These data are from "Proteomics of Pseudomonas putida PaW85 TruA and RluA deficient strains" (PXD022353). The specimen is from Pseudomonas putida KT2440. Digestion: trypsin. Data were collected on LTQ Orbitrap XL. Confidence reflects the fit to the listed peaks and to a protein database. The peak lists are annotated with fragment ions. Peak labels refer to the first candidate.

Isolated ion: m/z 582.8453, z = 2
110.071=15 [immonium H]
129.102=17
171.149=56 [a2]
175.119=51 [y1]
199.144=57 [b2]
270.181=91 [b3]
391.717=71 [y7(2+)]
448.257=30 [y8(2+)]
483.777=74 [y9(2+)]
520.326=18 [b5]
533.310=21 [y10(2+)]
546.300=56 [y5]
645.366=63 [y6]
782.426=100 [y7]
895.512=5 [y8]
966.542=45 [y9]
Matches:
#1 VVAIHVAKGDR - 0.99
Modified residues: none; Formula: C51H89N17O14; Monoisotopic mass: 1163.6775 Da; Precursor error: -1.2 ppm; Cleavages seen: 7 of 10; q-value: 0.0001; Protein's organism: Pseudomonas putida; Measured neutral mass: 1163.676 Da